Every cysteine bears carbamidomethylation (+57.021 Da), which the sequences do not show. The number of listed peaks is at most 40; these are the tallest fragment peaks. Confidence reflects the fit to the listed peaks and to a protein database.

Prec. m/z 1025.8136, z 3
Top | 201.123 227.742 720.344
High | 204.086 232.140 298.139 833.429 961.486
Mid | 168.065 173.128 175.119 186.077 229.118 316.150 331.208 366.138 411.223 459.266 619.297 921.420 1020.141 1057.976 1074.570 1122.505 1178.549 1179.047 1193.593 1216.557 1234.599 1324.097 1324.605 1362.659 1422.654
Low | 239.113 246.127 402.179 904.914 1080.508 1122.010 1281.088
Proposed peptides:
- DLSLSEGDVHTLGCGTAQCLQITCQVGR 99%
Modifications: only the fixed ones
Formula: C124H207N39O46S3
Calculated mass: 3074.4220 Da
Precursor mass error: -1.0 ppm
Share of listed intensity explained: 75%
Bonds covered: 16 of 27
Observed mass: 3074.419 Da
Stretches of unproven order: D1-L2, S5-V9, H10-L12, G13-A17
Fragment matches:
* 175.119 = y1
* 201.123 = a2
* 229.118 = b2
* 232.140 = y2
* 239.113 = int. HT
* 298.139 = b3-H2O
* 316.150 = b3
* 331.208 = y3
* 402.179 = int. QCL
* 411.223 = b4-H2O
* 459.266 = y4
* 619.297 = y5
* 720.344 = y6
* 833.429 = y7
* 904.914 = y16^2+
* 921.420 = b18^2+
* 961.486 = y8
* 1020.141 = precursor-NH3^3+
* 1057.976 = b20^2+
* 1074.570 = y9
* 1080.508 = y19^2+
* 1122.010 = b21^2+
* 1122.505 = b21^2+ 13C
* 1178.549 = b22^2+
* 1179.047 = y21-NH3^2+
* 1234.599 = y10
* 1324.097 = y24^2+
* 1324.605 = y24^2+ 13C
* 1362.659 = y11
* 1422.654 = b26^2+

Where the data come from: Digested with trypsin. Peptides were fragmented with HCD.